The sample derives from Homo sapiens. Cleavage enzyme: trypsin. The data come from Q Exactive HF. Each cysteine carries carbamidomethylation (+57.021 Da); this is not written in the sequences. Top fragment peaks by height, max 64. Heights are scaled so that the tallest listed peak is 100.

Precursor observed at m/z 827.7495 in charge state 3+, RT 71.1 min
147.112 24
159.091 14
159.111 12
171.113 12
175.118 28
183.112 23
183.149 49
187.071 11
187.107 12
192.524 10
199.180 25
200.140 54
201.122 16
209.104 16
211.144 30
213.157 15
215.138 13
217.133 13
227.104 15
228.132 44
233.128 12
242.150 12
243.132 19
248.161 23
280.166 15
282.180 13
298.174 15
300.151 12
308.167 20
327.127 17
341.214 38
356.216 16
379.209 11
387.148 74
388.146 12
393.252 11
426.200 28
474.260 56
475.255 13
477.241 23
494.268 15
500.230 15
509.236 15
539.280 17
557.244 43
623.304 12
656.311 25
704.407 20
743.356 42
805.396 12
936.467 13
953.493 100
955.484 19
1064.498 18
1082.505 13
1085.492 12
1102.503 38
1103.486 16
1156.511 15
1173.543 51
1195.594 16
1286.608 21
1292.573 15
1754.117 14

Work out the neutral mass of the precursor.
The value is 2480.227 Da, the product of (m/z − 1.00728) and 3.

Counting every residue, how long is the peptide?
It has 23 residues.

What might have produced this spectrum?
LPDNVTFEEGALIEPLSVGIHAC, 0.99

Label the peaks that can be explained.
387.148 -> y3, 500.230 -> y4, 557.244 -> y5, 656.311 -> y6, 743.356 -> y7, 953.493 -> y9, 477.241 -> y9++, 1195.594 -> y11, 211.144 -> b2, 539.280 -> b5, 1102.503 -> b10, 1173.543 -> b11, 1286.608 -> b12, 623.304 -> b6-NH3, 1085.492 -> b10-NH3, 1156.511 -> b11-NH3, 183.149 -> a2, 298.174 -> a3, 159.111 -> int SV-CO, 171.113 -> int GI, 183.112 -> int VT-H2O, 187.071 -> int EG, 187.107 -> int SV, 201.122 -> int VT, 209.104 -> int HA, 215.138 -> int IE-CO, 227.104 -> int EP, 242.150 -> int GAL, 243.132 -> int IE, 327.127 -> int PDN, 356.216 -> int LIE, 379.209 -> int GIHA, 426.200 -> int PDNV

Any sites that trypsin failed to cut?
No missed sites.

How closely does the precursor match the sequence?
The m/z should be 827.7492 in theory, so the error is +0.4 ppm.